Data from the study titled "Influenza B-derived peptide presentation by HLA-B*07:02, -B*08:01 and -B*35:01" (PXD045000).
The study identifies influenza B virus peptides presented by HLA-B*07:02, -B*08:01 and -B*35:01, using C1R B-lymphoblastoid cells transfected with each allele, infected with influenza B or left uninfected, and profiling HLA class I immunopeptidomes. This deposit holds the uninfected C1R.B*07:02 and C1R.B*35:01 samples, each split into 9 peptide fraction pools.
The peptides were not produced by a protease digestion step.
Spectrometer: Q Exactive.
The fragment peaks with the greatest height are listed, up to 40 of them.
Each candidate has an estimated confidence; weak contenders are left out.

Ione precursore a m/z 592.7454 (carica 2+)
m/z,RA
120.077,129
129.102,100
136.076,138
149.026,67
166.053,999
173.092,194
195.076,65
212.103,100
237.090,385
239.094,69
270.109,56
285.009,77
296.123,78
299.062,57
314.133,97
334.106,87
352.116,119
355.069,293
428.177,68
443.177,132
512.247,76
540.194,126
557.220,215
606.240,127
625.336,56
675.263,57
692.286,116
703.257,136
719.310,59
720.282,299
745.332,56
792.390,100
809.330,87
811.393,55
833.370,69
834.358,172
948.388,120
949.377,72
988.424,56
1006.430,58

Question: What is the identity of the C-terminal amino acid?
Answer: Methionine, written M.

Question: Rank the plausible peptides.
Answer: NPTDEYLDAM(+15.99)
Confidence: 0.99
Other contenders: none close

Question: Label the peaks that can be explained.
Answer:
imm(Y): 136.076
y1: 166.053
y2-CH4SO: 173.092
b2-NH3: 195.076
b2: 212.103
y2: 237.090
b3-NH3: 296.123
internal PTD: 314.133
y3-H2O: 334.106
y3: 352.116
b4: 428.177
internal PTDE: 443.177
b5-NH3: 540.194
b5: 557.220
internal PTDEY: 606.240
a6: 692.286
b6-NH3: 703.257
b6: 720.282
b7: 833.370
b8: 948.388
y9-CH4SO: 1006.430

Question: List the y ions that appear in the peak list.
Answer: y1, y2 and y3.